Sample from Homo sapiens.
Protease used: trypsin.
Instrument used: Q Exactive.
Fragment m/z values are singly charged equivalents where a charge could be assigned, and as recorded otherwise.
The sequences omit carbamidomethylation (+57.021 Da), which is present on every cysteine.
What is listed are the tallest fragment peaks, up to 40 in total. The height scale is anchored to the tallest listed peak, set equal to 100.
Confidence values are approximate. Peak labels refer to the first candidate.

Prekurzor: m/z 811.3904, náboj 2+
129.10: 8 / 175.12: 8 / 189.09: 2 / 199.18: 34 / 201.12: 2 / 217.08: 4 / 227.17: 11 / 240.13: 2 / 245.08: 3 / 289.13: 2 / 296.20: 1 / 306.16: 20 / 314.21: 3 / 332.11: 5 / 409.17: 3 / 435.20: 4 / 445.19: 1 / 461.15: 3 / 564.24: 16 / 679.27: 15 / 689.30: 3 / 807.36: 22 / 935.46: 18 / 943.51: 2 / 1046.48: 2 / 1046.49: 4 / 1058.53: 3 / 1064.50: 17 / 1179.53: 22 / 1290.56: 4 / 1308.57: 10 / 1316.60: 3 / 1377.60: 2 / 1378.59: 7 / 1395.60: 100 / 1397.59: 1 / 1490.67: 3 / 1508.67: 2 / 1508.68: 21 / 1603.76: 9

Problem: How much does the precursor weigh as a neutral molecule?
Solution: 1620.766 Da, found by subtracting 1.00728 from the m/z and multiplying the difference by 2.

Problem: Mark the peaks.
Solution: 175.12 y1, 189.09 int SE-CO, 199.18 a2, 201.12 int IS, 217.08 int SE, 227.17 b2, 245.08 int ED, 289.13 y2-NH3, 296.20 b3-H2O, 306.16 y2, 314.21 b3, 332.11 int SED, 435.20 y3, 445.19 int ISED, 461.15 int SEDE, 564.24 y4, 679.27 y5, 689.30 y11-H2O 2+, 807.36 y6, 935.46 y7, 943.51 b8, 1046.49 y8-H2O, 1058.53 b9, 1064.50 y8, 1179.53 y9, 1290.56 y10-H2O, 1308.57 y10, 1377.60 y11-H2O, 1378.59 y11-NH3, 1395.60 y11, 1490.67 y12-H2O, 1508.68 y12

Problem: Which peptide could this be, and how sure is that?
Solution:
* IISEDEKKDEEMR: 99%

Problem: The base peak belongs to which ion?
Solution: Assignment for m/z 1395.60: y11, i.e. the last 11 residues (SEDEKKDEEMR), charge 1+.

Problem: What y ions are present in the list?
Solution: y1, y2, y3, y4, y5, y6, y7, y8, y9, y10, y11 and y12.